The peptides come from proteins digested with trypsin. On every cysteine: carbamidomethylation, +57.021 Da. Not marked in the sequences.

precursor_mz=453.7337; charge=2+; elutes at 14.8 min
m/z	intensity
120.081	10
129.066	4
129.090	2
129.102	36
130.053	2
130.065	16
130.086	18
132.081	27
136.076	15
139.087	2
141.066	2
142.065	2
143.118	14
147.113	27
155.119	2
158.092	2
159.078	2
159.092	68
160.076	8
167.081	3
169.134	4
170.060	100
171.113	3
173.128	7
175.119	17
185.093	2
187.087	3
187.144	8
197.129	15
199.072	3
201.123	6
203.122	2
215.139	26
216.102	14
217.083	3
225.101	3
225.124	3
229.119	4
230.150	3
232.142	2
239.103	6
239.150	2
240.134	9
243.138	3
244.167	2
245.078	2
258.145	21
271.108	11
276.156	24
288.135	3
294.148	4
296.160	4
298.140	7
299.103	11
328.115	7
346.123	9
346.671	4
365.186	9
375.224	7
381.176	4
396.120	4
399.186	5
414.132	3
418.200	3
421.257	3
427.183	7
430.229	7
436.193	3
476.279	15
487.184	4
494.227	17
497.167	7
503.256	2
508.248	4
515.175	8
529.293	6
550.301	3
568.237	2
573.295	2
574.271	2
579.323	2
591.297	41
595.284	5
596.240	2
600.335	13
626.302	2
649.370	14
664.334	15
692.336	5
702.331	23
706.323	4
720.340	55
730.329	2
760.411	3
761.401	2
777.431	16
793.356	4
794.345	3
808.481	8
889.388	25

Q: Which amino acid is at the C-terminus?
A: K (lysine).

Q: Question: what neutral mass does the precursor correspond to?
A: Take the m/z, subtract 1.00728, multiply what remains by 2, and you get 905.453 Da.

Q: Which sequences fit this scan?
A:
#1 ELAVEAM(ox)K (prob. 99%)

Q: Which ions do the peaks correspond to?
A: 147.113 y1 +K | 294.148 y2 +M(ox) | 365.186 y3 +A | 494.227 y4 +E | 664.334 y6 +AV | 243.138 b2 +EL | 129.102 y1-H2O | 130.086 y1-NH3 | 230.150 y2-CH4SO | 430.229 y4-CH4SO | 239.103 y4-NH3++ | 600.335 y6-CH4SO | 225.124 b2-H2O | 296.160 b3-H2O | 215.139 a2
Apparently also in the isolation window: KQVEVFR (2+), giving 175.119 y1 | 421.257 y3 | 550.301 y4 | 649.370 y5 | 777.431 y6